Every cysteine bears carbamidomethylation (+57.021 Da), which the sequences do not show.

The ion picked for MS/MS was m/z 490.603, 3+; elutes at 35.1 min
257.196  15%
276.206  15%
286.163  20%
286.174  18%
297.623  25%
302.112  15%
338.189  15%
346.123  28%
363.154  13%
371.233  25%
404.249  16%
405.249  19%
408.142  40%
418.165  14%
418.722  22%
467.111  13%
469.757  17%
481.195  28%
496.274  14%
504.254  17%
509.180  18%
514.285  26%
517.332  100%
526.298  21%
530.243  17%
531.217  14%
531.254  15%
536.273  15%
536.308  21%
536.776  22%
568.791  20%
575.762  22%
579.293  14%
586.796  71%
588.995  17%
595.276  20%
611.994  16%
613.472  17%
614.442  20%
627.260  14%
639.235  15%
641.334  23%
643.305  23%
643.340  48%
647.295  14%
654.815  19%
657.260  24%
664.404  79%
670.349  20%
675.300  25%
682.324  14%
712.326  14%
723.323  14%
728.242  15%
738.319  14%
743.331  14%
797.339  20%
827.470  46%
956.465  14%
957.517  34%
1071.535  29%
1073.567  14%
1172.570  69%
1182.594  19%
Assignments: 404.249 -> y3 +EKK | 517.332 -> y4 +I | 664.404 -> y5 +F | 827.470 -> y6 +Y | 1071.535 -> y8 +DE | 536.273 -> y8^2+ | 1172.570 -> y9 +T | 586.796 -> y9^2+ | 514.285 -> b5 | 643.340 -> b6 +E | 257.196 -> y2-18 | 469.757 -> y7-18^2+ | 670.349 -> y11-17^2+ | 496.274 -> b5-18 | 286.174 -> int ALT | 346.123 -> int TDE | 408.142 -> int DEY
Best candidate: IALTDEYFIEKK
Certainty: 99%
PTMs: none; Backbone bonds with an ion: 7 of 11; Protein's organism: Brucella abortus

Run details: The material is from Brucella abortus. Recorded for this sample: material: cell lysate; extract: Strep-tag affinity pull-down of MpcA (MagStrep XT beads). Peptides were generated by digestion with trypsin. Note that the instrument was timsTOF Pro.